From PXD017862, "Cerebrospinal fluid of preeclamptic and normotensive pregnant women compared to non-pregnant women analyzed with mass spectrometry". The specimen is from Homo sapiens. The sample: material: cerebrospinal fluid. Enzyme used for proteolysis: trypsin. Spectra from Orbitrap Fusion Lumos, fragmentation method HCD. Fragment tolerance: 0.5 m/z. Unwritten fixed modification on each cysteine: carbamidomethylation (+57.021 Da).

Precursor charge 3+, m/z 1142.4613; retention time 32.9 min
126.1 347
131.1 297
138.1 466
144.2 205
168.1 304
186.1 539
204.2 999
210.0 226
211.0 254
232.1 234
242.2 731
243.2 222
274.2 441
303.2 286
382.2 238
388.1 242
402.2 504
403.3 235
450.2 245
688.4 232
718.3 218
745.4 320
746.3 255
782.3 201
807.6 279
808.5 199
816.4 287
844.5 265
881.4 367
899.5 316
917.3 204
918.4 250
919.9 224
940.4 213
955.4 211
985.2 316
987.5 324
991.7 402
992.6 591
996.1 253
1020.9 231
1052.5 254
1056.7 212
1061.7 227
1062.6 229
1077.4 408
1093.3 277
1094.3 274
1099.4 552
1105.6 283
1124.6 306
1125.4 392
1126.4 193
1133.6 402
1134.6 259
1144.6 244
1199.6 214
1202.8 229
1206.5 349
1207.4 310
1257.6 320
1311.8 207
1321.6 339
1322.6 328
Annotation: 168.1 is y2²⁺ | 242.2 is b2 | 402.2 is b3 | 450.2 is y3 | 688.4 is y5 | 745.4 is y6 | 816.4 is y7 | 992.6 is b26³⁺ | 996.1 is b17²⁺ | 1052.5 is b18²⁺ | 1077.4 is y9 | 1202.8 is y20²⁺ | 1206.5 is y10 | 1207.4 is y10 13C | 1321.6 is y11 | 1322.6 is y11 13C
Peptide call: IQCAAGYEQSEHNVCQDIDECTAGTHN(+0.98)CR with an M+1 precursor
Reliability: good
Close rivals: none in contention
Modifications: deamidation on N27
Molecular formula: C134H206N44O54S4
Calculated monoisotopic mass: 3423.3609 Da
Share of listed intensity explained: 28%
Bonds covered: 12 of 28
Taxon: Homo sapiens
Observed mass: 3424.362 Da (M+1 peak)